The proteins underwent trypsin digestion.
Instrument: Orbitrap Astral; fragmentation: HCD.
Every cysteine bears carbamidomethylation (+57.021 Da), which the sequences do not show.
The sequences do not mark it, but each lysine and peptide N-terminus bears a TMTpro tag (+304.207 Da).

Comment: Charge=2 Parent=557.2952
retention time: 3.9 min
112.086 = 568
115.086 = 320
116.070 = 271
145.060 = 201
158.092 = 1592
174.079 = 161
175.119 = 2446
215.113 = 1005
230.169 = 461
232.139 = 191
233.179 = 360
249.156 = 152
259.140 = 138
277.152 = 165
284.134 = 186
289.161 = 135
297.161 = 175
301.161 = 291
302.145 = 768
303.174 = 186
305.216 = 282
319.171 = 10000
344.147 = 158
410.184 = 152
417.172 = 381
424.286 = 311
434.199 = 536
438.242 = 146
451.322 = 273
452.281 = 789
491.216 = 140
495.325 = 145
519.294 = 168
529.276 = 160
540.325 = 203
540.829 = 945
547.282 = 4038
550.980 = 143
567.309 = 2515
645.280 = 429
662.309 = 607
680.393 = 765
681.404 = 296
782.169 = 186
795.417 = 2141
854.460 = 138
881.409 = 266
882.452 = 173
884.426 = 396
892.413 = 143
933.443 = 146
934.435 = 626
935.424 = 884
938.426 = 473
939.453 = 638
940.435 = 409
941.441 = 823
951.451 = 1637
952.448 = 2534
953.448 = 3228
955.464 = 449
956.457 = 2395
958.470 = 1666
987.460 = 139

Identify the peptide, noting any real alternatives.
FDIDSGR
Chance of being right: 0.99

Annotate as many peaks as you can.
  319.171 y3
  547.282 y5
  567.309 b2
  175.119 y1
  795.417 b4
  158.092 y1-NH3
  215.113 y2-NH3
  452.281 b1
  302.145 y3-NH3
  680.393 b3
  662.309 y6
  112.086 immonium R-NH3
  434.199 y4
  645.280 y6-NH3
  417.172 y4-NH3
  424.286 a1
  301.161 y3-H2O
  305.216 whole tag
  145.060 internal SG
  232.139 y2
  882.452 b5
  529.276 y5-H2O
  344.147 internal DID
  854.460 a5

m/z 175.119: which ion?
Assignment for m/z 175.119: y1, i.e. the last residue (R), charge 1+.